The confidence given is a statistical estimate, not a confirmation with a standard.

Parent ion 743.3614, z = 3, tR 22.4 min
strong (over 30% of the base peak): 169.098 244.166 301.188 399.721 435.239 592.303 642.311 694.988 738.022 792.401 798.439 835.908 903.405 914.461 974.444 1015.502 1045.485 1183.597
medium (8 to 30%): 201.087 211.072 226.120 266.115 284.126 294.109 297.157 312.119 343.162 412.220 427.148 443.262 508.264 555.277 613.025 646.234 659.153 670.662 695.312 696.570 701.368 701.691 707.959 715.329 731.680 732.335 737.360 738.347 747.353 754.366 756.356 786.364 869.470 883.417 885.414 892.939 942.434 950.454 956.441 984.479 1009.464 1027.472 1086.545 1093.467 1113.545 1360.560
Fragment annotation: 301.188 = y3 +PGK | 642.311 = y6 +PDE | 914.461 = y9 +GSK | 1015.502 = y10 +T | 1086.545 = y11 +A | 1183.597 = y12 +P | 592.303 = y12(2+) | 343.162 = b3 +(+27.99)-KGE | 903.405 = b9 | 974.444 = b10 +A | 1045.485 = b11 +A | 412.220 = y4-H2O | 756.356 = b8-H2O | 956.441 = b10-H2O | 1027.472 = b11-H2O | 737.360 = prec-H2O(3+) | 266.115 = internal EPG-H2O | 284.126 = internal EPG
First choice: (+27.99)-KGEGTTTAEAAPATGSKPDEPGK
Confidence: less likely
Competing matches: KGEGT(+27.99)TTAEAAPATGSKPDEPGK [less likely]; KGEGTT(+27.99)TAEAAPATGSKPDEPGK [less likely]; KGEGTTT(+27.99)AEAAPATGSKPDEPGK [less likely]
The peaks do not settle the modification site.
Observed mass: 2227.062 Da

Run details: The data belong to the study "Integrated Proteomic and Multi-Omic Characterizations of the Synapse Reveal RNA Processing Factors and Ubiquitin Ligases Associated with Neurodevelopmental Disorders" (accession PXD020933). The study's record names Homo sapiens and Mus musculus. Digestion protease: trypsin. The peptide ions were fragmented by HCD; the mass spectrometer was Q Exactive.